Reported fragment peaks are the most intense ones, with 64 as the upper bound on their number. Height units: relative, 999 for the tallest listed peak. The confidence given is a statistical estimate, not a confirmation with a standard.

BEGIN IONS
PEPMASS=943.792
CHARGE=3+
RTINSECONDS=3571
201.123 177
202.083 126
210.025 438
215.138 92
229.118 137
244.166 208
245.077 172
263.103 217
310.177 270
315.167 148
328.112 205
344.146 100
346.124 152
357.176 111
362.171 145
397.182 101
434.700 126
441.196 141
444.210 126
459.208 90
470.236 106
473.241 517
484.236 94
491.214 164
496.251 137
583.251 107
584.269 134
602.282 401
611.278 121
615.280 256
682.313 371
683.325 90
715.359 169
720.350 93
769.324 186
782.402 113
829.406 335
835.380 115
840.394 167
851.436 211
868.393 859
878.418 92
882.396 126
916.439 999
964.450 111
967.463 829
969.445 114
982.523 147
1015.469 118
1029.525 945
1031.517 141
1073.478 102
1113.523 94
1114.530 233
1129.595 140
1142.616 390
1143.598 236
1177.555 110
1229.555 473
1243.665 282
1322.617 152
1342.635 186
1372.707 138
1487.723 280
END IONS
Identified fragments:
310.18 → y2
473.24 → y3
602.28 → y4
715.36 → y5
829.41 → y6
916.44 → y7
1029.53 → y8
1142.62 → y9
1243.67 → y10
1372.71 → y11
1487.72 → y12
496.25 → b6
611.28 → b7
682.31 → b8
868.39 → b9
434.70 → b9²⁺
967.46 → b10
484.24 → b10²⁺
1114.53 → b11
1229.56 → b12
615.28 → b12²⁺
1342.64 → b13
584.27 → y4-H2O
835.38 → b16-H2O²⁺
840.39 → a9
201.12 → int LS
202.08 → int SN
215.14 → int TL
229.12 → int DI
245.08 → int DE
263.10 → int FD
315.17 → int KDA
328.11 → int DET-H2O
344.15 → int DID
346.12 → int DET
357.18 → int NIE
362.17 → int VFD
444.21 → int SNIE
459.21 → int IDET
491.21 → int FDID
Hits: {"VGGD(-h2o)GKDAWVFDIDETLLSNIEYYK": "60%", "VGGDGKD(-h2o)AWVFDIDETLLSNIEYYK": "25%", "none of these": "15%"}
Precursor neutral mass: 2828.354 Da

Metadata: The specimen is from Arabidopsis thaliana. Experimental condition: strain: Col-0; material: seedlings; time: 2 weeks old. Protease used: trypsin. Spectra from Q Exactive, fragmentation method HCD.